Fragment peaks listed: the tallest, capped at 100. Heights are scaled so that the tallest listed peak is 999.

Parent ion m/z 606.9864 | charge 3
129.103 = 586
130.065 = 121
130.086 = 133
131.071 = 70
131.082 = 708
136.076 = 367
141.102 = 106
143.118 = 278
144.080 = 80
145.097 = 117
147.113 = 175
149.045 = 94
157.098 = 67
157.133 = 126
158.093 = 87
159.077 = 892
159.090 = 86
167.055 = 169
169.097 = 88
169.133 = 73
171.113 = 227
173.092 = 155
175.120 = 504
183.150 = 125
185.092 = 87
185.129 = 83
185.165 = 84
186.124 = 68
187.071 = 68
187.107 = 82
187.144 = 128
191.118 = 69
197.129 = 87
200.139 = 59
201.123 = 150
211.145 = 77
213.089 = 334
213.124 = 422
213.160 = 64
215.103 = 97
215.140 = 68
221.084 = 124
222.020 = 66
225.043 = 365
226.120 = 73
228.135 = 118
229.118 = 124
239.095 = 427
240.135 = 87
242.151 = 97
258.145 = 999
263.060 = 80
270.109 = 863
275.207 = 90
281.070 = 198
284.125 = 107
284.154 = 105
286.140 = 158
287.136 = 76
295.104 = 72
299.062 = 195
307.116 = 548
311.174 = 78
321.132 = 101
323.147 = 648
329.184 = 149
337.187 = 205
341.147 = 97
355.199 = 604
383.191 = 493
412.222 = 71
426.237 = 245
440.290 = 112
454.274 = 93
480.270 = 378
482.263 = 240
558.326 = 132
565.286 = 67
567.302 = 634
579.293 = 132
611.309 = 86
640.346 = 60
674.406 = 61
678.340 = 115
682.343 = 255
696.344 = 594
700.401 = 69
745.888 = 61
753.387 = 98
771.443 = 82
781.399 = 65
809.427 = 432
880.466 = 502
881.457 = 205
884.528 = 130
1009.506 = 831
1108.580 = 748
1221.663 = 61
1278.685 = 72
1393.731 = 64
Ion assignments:
175.120: y1
480.270: y4
567.302: y5
284.154: y5++
696.344: y6
809.427: y7
880.466: y8
1009.506: y9
1108.580: y10
1221.663: y11
1278.685: y12
745.888: y14++
781.399: y15++
159.077: b2
258.145: b3
329.184: b4
426.237: b5
158.093: y1-NH3
678.340: y6-H2O
240.135: b3-H2O
311.174: b4-H2O
131.082: a2
242.151: internal AVA
270.109: internal PDG
284.125: internal APD
286.140: internal DGI
341.147: internal APDG
383.191: internal VAPD
482.263: internal PDGIV
611.309: internal PDGIVE
Shortlist:
* SAVAPDGIVEAIESPAHR: almost certain
Modifications: none
Molecular formula: C78H127N23O27
Calculated monoisotopic mass: 1817.9272 Da
Precursor mass error: +5.6 ppm
Matched intensity: 49%
Protein: gamma-glutamyl-gamma-aminobutyrate hydrolase (NITMOv2_0185, A0A0K2G6R9)
Protein positions: 194-211
Neutral mass: 1817.937 Da
Termini: one end was not made by the enzyme

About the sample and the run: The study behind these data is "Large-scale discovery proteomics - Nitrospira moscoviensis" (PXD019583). The origin of the sample is Nitrospira moscoviensis. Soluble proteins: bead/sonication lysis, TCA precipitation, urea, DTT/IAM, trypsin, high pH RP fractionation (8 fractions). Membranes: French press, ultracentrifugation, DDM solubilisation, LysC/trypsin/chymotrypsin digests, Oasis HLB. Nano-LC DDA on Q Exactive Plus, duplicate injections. Experimental condition: strain: M-1; genome: NZ_CP011801.1; material: cells; medium: NOB mineral salts medium with nitrite; setting: membrane bioreactor, steady state; extract: membrane protein fraction (DDM solubilised). Proteolysis: trypsin.